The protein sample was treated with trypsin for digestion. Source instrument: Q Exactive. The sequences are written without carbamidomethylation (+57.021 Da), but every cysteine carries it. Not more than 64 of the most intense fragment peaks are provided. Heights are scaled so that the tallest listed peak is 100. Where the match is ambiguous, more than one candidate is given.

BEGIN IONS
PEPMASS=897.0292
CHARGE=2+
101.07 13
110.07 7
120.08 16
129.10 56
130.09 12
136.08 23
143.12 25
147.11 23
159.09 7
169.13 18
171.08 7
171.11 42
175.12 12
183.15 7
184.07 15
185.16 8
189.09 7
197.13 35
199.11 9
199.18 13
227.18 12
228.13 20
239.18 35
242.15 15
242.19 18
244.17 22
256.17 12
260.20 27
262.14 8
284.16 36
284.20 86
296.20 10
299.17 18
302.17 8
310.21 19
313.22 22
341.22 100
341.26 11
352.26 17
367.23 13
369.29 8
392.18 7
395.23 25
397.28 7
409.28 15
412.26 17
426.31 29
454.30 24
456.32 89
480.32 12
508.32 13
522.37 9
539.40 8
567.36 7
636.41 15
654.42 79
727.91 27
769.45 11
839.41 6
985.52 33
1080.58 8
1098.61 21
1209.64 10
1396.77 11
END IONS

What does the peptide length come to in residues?
The peptide has 17 residues.

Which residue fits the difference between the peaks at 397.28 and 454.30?
With a residue mass of 57.02, glycine (G) matches the gap of 57.02.

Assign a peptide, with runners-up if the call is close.
GLILGLQLSEDPTPVIK
How sure: near certain

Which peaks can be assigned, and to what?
{"y1": 147.11, "y2": 260.20, "y4": 456.32, "y6": 654.42, "y7": 769.45, "y9": 985.52, "y10": 1098.61, "y13": 1396.77, "b2": 171.11, "b3": 284.20, "b4": 397.28, "b5": 454.30, "y1-H2O": 129.10, "y1-NH3": 130.09, "y2-H2O": 242.19, "y3-H2O": 341.26, "y6-H2O": 636.41, "y11-NH3": 1209.64, "a2": 143.12, "a4": 369.29, "a5": 426.31, "internal-GLQ": 299.17, "internal-PVI": 310.21, "internal-PTPV": 395.23, "internal-LGLQ": 412.26, "internal-PTPVI": 508.32, "Q immonium": 101.07}

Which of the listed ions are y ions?
y1, y2, y4, y6, y7, y9, y10 and y13.

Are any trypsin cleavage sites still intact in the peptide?
No missed sites.